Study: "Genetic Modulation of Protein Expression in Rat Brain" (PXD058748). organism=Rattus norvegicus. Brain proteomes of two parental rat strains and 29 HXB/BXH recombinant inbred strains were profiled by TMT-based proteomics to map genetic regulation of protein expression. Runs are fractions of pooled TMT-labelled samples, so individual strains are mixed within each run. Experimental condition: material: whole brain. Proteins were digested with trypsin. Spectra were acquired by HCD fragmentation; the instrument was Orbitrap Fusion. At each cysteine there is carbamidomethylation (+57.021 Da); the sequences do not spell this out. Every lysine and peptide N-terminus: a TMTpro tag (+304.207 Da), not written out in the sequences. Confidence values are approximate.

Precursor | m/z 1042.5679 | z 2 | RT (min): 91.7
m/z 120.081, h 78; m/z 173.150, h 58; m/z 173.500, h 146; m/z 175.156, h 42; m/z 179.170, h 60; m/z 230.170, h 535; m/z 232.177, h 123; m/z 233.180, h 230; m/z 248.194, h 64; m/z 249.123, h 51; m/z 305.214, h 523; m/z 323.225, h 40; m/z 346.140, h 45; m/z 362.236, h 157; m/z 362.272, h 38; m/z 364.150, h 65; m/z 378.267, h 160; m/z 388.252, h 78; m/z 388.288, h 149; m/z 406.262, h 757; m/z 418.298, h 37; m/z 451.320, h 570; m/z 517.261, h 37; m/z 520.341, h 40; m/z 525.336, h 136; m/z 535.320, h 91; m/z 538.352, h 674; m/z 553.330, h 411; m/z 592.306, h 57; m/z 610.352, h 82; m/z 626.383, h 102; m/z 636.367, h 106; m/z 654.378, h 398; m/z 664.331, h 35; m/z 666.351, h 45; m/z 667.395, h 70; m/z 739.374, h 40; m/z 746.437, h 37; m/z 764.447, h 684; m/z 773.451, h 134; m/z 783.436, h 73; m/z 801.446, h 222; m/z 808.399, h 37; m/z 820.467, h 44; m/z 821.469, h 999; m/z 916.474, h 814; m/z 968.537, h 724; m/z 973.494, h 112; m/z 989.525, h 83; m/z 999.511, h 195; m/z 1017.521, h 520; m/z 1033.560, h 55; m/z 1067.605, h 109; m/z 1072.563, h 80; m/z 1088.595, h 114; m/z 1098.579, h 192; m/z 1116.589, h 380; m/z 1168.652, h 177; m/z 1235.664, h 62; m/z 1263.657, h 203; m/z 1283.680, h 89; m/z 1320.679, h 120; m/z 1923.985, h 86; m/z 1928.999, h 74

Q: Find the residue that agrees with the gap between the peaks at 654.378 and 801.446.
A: The distance between the peaks is 147.068, which fits the residue mass of phenylalanine (F), 147.068.

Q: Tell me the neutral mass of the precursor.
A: That works out to 2083.121 Da: (m/z − 1.00728) × 2.

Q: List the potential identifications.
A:
- TFTFDTVFGPESK (confidence 0.90)

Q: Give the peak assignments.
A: 120.081: imm F, 249.123: FT internal, 305.214: tag ion, 346.140: TFD-H2O internal, 364.150: TFD internal, 378.267: a1, 406.262: b1, 451.320: y1, 520.341: y2-H2O, 525.336: a2, 535.320: b2-H2O, 538.352: y2, 553.330: b2, 626.383: a3, 636.367: b3-H2O, 654.378: b3, 667.395: y3, 746.437: y4-H2O, 764.447: y4, 773.451: a4, 783.436: b4-H2O, 801.446: b4, 821.469: y5, 916.474: b5, 968.537: y6, 989.525: a6, 999.511: b6-H2O, 1017.521: b6, 1033.560: prec-H2O++, 1067.605: y7, 1088.595: a7, 1098.579: b7-H2O, 1116.589: b7, 1168.652: y8, 1235.664: a8, 1263.657: b8, 1283.680: y9, 1320.679: b9

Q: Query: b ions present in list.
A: b1, b2, b3, b4, b5, b6, b7, b8 and b9.

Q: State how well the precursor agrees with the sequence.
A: m/z (calc) = 1042.5634; error = +4.3 ppm.

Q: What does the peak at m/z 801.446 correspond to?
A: That peak, m/z 801.446, is b4: the first 4 residues (TFTF), charge 1+.